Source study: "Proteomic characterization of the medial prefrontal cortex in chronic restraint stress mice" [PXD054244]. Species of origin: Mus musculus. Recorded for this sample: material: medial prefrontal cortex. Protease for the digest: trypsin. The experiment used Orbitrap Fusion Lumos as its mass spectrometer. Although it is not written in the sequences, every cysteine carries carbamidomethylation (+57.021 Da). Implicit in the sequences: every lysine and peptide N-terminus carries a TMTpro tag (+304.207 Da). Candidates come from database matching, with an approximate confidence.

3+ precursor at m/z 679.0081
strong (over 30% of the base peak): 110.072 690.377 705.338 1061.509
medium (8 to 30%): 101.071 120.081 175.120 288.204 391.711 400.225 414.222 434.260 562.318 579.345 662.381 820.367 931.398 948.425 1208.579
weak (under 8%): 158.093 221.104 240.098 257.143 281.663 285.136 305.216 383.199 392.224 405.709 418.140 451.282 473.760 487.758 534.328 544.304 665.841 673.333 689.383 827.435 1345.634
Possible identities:
1. EQQHFLQDCQELR: 0.99
Formula: C80[13C]7H136N24[15N]2O28S
Theoretical neutral mass: 2033.9914 Da
Bonds covered: 10 of 12
Taxon: Mus musculus
Stretches of unproven order: C9-E11
Interpreted peaks: 110.07 imm. H | 690.38 b3 | 1061.51 y8 | 705.34 y5 | 1208.58 y9 | 562.32 b2 | 400.23 y3-NH3 | 948.43 y7 | 414.22 b4^2 | 434.26 b1 | 175.12 y1 | 288.20 y2 | 820.37 y6 | 662.38 a3 | 120.08 imm. F | 101.07 imm. Q | 931.40 y7-NH3 | 1345.63 y10 | 487.76 b5^2 | 827.44 b4 | 285.14 int. HF | 257.14 int. HF-CO | 544.30 b6^2 | 405.71 b4-NH3^2 | 158.09 y1-NH3 | 305.22 whole tag | 534.33 a2 | 665.84 b8^2 | 418.14 int. CQE